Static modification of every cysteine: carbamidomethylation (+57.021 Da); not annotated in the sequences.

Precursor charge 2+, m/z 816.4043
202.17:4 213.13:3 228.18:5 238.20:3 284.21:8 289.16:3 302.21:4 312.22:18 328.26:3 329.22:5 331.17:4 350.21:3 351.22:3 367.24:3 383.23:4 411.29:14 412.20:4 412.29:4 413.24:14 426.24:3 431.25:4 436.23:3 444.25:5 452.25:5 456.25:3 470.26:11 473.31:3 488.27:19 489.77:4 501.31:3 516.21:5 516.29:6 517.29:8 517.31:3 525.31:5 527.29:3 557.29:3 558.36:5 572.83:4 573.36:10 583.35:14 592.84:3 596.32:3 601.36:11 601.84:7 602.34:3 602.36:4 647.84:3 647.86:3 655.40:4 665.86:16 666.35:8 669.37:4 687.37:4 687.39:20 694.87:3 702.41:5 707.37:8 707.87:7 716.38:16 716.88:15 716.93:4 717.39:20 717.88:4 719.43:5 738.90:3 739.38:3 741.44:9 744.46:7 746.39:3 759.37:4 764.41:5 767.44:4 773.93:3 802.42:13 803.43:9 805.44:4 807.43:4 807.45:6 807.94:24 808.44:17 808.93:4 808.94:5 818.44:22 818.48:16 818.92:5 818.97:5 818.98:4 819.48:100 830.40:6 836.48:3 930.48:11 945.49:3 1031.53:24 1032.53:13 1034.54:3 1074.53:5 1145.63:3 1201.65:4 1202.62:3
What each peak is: 1031.53 (y8), 687.39 (y5), 488.27 (b5), 312.22 (y2), 716.38 (y12^2+), 665.86 (y11^2+), 411.29 (y3), 583.35 (b6-H2O), 413.24 (b4-H2O), 802.42 (y6), 1032.53 (y8 M+1), 470.26 (b5-H2O), 930.48 (y7), 601.36 (b6), 573.36 (a6), 284.21 (b3-H2O), 830.40 (b8), 558.36 (y4), 702.41 (b7), 1074.53 (b10), 431.25 (b4), 1201.65 (y10), 302.21 (b3), 669.37 (y5-H2O), 412.20 (y3 M+1), 945.49 (b9), 1202.62 (y10 M+1)
Peptide: SLTEGLTQDEFVHR
Confidence: very high, 99%
Alternative assignments: none close
Modifications: none
Elemental formula: C70H110N20O25
Calculated mass: 1630.7951 Da
Organism: Saccharomyces cerevisiae
Neutral mass: 1630.794 Da
Specificity: one end was not made by the enzyme
Residues the ladder does not order: S1-L2, H13-R14

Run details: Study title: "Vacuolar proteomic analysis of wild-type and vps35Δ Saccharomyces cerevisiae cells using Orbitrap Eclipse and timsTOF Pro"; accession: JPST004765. Material from Saccharomyces cerevisiae was analysed. Recorded for this sample: strain: BY4741; material: isolated vacuoles; genotype: vps35 deletion; time: stationary phase. Enzyme used for proteolysis: trypsin. Fragment m/z values are accurate only to about 0.5.